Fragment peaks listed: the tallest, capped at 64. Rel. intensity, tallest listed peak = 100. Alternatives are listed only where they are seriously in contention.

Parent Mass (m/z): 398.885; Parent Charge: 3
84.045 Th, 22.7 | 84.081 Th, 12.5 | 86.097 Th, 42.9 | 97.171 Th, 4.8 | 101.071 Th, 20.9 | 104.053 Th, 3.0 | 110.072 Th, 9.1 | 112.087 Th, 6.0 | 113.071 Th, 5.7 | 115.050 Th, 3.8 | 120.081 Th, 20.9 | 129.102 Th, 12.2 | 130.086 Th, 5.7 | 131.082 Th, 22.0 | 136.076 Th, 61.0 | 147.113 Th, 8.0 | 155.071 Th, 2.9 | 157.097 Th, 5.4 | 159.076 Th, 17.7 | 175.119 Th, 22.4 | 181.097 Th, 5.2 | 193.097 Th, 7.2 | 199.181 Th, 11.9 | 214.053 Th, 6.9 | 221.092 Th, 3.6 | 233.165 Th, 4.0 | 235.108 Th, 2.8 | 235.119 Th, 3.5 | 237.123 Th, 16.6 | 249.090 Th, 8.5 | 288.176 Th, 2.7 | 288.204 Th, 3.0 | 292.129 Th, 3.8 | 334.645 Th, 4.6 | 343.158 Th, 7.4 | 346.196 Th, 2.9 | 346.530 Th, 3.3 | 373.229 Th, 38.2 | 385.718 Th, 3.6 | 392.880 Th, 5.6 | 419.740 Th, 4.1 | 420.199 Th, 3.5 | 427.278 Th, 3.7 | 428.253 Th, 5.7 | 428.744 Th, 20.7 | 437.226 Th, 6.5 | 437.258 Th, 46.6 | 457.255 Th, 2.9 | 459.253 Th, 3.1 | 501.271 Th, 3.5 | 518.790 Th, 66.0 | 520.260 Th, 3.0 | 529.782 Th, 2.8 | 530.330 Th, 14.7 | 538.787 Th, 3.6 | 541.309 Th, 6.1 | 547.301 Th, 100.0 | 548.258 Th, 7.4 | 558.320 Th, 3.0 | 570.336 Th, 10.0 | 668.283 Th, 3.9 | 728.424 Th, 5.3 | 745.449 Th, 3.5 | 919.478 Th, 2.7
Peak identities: 175.119 y1 +R, 288.176 y4++ +MIR, 745.449 y6 +GL, 373.229 y6++, 437.258 y7++ +Q, 518.790 y8++ +Y, 346.196 y8+++, 547.301 y9++ +G, 159.076 b2 +TG, 427.278 y3-NH3, 558.320 y4-NH3, 728.424 y6-NH3, 428.744 y7-NH3++, 538.787 y9-NH3++, 131.082 a2, 392.880 prec-H2O+++, 193.097 internal-GY-CO, 221.092 internal-GY, 292.129 internal-YQ, 84.045 Imm-Q-NH3, 86.097 Imm-L/I, 101.071 Imm-Q, 104.053 Imm-M, 112.087 Imm-R-NH3, 136.076 Imm-Y, 346.530 y8+++ iso1
Proposed peptide: TGYQGLMIRR (confidence 99%)
Modified residues: none
Theoretical neutral mass: 1193.6339 Da
Bond coverage: 6 of 9
Source protein: Fatty acid synthase (FASN1, B7Z001)
Organism: Drosophila melanogaster
Precursor neutral mass: 1193.633 Da
Order taken from the database: G5-L6, M7-R9

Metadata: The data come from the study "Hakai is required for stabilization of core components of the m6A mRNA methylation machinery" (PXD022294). Sample origin: Drosophila melanogaster. The digestion used trypsin. The measurements used Q Exactive Plus as the mass spectrometer and HCD for fragmentation.